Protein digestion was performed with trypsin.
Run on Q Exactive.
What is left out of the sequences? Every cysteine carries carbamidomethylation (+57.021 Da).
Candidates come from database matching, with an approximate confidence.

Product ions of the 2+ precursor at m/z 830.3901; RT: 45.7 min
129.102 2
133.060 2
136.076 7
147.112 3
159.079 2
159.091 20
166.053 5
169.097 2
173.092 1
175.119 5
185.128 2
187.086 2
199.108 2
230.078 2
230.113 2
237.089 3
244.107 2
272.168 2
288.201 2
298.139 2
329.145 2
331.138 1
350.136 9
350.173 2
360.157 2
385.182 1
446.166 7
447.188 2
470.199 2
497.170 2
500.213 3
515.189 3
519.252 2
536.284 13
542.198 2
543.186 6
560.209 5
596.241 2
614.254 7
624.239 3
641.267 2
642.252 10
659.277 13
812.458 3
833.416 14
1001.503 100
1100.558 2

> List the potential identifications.
SGWDNVPAPAEPTYR
Certainty: confident, 99%
Alternative assignments: -

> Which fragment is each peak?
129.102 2 none
133.060 2 none
136.076 7 Imm-Y
147.112 3 none
159.079 2 none
159.091 20 Imm-W
166.053 5 none
169.097 2 PA internal
173.092 1 none
175.119 5 y1
185.128 2 none
187.086 2 none
199.108 2 PT internal
230.078 2 DN internal
230.113 2 none
237.089 3 none
244.107 2 GW internal
272.168 2 none
288.201 2 none
298.139 2 PAE internal
329.145 2 DNV internal
331.138 1 b3
350.136 9 none
350.173 2 none
360.157 2 none
385.182 1 none
446.166 7 b4
447.188 2 none
470.199 2 none
497.170 2 none
500.213 3 none
515.189 3 none
519.252 2 y4-NH3
536.284 13 y4
542.198 2 b5-H2O
543.186 6 b5-NH3
560.209 5 b5
596.241 2 none
614.254 7 none
624.239 3 none
641.267 2 b6-H2O
642.252 10 b6-NH3
659.277 13 b6
812.458 3 none
833.416 14 y7
1001.503 100 y9
1100.558 2 y10

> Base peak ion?
The peak at m/z 1001.503 is y9: the last 9 residues (PAPAEPTYR), charge 1+.

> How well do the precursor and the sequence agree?
The theoretical m/z is 830.3917, which gives an error of -1.9 ppm.